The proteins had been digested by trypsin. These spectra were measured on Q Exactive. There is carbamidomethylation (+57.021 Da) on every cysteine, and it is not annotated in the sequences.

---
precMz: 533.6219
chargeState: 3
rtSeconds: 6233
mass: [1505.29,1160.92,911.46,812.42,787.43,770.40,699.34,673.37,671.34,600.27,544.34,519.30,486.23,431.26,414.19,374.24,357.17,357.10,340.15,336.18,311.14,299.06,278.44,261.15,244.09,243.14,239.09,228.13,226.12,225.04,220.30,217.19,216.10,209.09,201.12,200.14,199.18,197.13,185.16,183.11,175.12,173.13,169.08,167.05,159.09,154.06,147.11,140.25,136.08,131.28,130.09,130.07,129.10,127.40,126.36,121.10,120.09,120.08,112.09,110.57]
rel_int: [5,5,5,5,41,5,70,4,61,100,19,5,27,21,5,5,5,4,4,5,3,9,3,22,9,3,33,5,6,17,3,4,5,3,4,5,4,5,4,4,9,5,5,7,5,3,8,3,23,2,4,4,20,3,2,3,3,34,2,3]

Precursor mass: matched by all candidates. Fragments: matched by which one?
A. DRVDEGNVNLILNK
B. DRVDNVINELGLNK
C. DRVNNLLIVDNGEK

B, namely DRVDNVINELGLNK. How many b and y ions match? 4 for A, 10 for B and 1 for C.

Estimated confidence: almost certain, 99%
Annotation: R-NH3 immonium at 112.09 | y1-H2O at 129.10 | y1-NH3 at 130.09 | y1 at 147.11 | internal IN-CO at 200.14 | internal NE-CO at 216.10 | internal IN at 228.13 | internal NE at 244.09 | y2 at 261.15 | internal INE at 357.17 | y3 at 374.24 | y4 at 431.26 | b4 at 486.23 | y5 at 544.34 | b5 at 600.27 | a6 at 671.34 | b6 at 699.34 | y7-NH3 at 770.40 | y7 at 787.43 | b7 at 812.42